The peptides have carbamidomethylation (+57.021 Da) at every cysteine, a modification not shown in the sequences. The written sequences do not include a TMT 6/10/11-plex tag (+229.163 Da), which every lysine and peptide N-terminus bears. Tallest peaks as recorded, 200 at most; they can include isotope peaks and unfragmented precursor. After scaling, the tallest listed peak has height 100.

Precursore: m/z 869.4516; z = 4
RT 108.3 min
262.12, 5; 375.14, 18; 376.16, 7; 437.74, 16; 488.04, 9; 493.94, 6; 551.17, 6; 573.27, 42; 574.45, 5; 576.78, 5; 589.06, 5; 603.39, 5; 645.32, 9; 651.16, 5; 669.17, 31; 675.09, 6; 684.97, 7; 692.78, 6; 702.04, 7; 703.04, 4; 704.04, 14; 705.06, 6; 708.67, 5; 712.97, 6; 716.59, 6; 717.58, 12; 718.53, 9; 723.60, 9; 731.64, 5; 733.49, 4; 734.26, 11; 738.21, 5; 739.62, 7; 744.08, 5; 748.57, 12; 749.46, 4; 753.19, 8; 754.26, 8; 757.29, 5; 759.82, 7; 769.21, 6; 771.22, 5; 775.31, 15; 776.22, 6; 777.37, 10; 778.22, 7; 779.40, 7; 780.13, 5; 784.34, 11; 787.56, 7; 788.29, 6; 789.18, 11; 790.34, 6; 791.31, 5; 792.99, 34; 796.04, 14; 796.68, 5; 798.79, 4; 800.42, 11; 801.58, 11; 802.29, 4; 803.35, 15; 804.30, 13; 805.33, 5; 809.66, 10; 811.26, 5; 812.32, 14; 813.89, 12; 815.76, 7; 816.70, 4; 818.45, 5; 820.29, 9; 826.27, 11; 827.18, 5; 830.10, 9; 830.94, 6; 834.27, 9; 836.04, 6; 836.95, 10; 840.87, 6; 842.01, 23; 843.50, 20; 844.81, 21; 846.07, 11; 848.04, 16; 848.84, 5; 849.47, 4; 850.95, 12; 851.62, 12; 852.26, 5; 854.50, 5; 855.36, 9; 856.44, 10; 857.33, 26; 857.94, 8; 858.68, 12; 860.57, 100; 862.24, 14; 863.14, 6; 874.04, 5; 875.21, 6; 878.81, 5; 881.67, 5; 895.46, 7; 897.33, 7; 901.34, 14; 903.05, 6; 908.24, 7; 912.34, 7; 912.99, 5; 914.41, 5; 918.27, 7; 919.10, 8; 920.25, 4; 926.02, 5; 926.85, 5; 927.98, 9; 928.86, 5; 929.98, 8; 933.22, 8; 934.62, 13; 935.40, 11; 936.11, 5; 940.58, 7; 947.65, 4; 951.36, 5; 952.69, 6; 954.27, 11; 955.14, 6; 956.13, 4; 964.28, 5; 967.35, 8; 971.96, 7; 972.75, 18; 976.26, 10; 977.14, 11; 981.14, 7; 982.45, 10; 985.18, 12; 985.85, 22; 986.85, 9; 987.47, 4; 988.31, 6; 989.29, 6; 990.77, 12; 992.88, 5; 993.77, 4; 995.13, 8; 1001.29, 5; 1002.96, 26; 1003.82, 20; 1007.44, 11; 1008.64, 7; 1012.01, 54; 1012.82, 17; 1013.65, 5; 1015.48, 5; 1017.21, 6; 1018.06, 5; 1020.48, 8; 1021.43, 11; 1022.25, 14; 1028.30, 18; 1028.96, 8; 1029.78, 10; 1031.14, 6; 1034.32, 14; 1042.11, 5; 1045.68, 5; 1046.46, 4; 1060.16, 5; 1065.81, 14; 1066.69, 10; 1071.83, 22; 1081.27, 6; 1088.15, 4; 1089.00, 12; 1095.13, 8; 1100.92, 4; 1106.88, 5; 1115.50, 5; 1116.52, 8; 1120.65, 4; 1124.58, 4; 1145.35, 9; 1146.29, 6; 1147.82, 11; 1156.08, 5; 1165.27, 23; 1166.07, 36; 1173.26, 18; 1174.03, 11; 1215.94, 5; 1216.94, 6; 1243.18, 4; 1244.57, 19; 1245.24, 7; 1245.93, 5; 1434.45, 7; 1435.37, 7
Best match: ELEAMALGTPAEAIEITAPEGAFASADTLLSR 90%
Modifications: only the fixed ones | Elemental formula: C149[13C]4H249N36[15N]O52S | Error: -0.9 ppm | Protein match: Transforming acidic coiled-coil-containing protein 2 (Tacc2, Q9JJG0) | Location: 819-850 | Taxon: Mus musculus | Measured neutral mass: 3473.777 Da | Order taken from the database: E1-M5, A6-L7, G8-T9, P10-E15, I16-P19, E20-A24, A26-L29, S31-R32
Fragment annotation: {"262.12": "y2", "375.14": "y3", "573.27": "a3", "669.17": "y13²⁺", "775.31": "y7", "776.22": "y7 13C", "803.35": "b5", "856.44": "b6-H2O", "860.57": "y17²⁺", "862.24": "y8", "863.14": "y8 13C", "987.47": "b7", "1012.01": "b18-H2O²⁺", "1145.35": "b9", "1146.29": "b9 13C", "1166.07": "y23²⁺", "1244.57": "y25²⁺"}

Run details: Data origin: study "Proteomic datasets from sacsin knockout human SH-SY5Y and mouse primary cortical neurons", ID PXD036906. The sample is from Mus musculus. The proteins underwent trypsin digestion. The method of fragmentation was CID. Fragment masses are of low resolution, good to about 0.5 m/z.